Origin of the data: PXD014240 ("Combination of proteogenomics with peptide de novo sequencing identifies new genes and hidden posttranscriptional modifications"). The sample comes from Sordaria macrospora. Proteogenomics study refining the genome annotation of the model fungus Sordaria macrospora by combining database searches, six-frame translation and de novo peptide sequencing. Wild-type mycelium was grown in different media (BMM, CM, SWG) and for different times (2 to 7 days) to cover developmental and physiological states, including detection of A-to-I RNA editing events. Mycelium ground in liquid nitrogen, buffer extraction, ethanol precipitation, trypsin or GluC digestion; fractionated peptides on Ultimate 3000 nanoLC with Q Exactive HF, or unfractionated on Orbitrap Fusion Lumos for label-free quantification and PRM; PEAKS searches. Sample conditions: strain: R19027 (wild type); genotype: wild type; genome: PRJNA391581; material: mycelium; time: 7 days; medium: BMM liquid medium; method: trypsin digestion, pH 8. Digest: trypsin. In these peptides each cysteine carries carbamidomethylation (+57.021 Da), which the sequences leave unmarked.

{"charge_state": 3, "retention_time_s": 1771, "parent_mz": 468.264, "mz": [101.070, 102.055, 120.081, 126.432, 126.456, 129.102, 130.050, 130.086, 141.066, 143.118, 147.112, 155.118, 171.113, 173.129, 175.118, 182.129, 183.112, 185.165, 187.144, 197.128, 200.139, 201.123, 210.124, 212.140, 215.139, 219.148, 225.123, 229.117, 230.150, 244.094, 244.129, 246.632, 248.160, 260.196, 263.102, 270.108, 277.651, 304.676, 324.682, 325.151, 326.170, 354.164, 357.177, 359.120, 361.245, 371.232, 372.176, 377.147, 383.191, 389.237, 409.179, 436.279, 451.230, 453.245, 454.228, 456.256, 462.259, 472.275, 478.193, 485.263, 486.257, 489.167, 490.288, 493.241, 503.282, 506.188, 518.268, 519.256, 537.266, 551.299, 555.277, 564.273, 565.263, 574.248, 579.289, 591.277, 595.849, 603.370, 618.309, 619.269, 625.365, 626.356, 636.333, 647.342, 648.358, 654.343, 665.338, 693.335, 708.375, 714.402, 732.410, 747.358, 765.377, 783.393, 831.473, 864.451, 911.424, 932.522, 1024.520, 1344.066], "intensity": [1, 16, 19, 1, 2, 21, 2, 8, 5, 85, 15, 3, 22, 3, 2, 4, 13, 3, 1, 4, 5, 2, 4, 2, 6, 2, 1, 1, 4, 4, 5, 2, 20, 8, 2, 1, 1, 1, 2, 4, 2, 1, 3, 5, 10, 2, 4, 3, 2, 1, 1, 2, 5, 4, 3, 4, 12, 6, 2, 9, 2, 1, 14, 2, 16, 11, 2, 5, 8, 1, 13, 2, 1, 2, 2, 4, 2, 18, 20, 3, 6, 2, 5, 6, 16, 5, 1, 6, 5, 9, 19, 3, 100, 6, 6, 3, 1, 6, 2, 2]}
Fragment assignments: a(1) at 101.070, imm(E) at 102.055, y(1)-H2O at 129.102, y(1)-NH3 at 130.086, y(1) at 147.112, a(2) at 200.139, b(2)-H2O at 210.124, y(2)-H2O at 230.150, y(2) at 248.160, b(5)-H2O++ at 277.651, b(3)-H2O at 325.151, internal EIE-H2O at 354.164, y(3) at 361.245, internal EIE at 372.176, b(4)-H2O at 453.245, b(4)-NH3 at 454.228, p-H2O+++ at 462.259, y(4)-H2O at 472.275, internal EIEI at 485.263, y(4) at 490.288, b(5)-NH3 at 555.277, y(5) at 603.370, b(6)-NH3 at 654.343, y(6)-H2O at 714.402, y(6) at 732.410, b(7)-NH3 at 783.393, y(7) at 831.473, y(8) at 932.522, b(9)-H2O at 1024.520
Matches:
1. QVDKTVEIEITK [0.99]
Bond coverage: 8 of 11
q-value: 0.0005
Organism: Sordaria macrospora
Precursor neutral mass: 1401.770 Da
Order not shown by the fragments: Q1-K4